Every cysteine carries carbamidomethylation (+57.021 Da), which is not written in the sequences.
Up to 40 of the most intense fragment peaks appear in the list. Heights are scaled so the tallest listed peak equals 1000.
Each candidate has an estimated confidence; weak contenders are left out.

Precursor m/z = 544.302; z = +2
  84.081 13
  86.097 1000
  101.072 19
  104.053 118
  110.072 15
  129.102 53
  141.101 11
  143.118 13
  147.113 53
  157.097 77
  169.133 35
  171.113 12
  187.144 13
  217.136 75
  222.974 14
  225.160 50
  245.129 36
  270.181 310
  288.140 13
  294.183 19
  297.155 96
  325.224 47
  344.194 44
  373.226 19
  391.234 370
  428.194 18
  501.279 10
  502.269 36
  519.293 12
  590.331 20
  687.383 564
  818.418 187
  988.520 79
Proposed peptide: VGIMPAQPFK
Confidence in the match: almost certain, 99%
Modified residues: none
Theoretical neutral mass: 1086.5896 Da
Backbone bonds with an ion: 9 of 9
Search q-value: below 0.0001
Source protein: Succinyl-CoA ligase (ADP-forming) alpha subunit (sucD, A0A060HH43)
Location: 155-164
Taxon: Nitrososphaera viennensis
Observed mass: 1086.589 Da
Annotation:
- 147.11: y1
- 294.18: y2
- 391.23: y3
- 519.29: y4
- 590.33: y5
- 687.38: y6
- 344.19: y6^2
- 818.42: y7
- 988.52: y9
- 157.10: b2
- 270.18: b3
- 373.23: y3-18
- 501.28: y4-18
- 502.27: y4-17
- 129.10: a2
- 143.12: int GI-28
- 171.11: int GI
- 217.14: int IM-28
- 245.13: int IM
- 297.16: int PAQ
- 428.19: int MPAQ
- 84.08: immonium K-17
- 86.10: immonium L/I
- 101.07: immonium Q
- 104.05: immonium M

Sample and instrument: The sample comes from Nitrososphaera viennensis EN76. The sample: strain: EN76; material: cells; treatment: copper limitation (TETA chelator); time: 13 days; extract: TRIzol protein extract. Digest: trypsin. Instrument: Q Exactive Plus. The peak lists were processed by MaxQuant, which moves fragments of known charge to their 1+ m/z.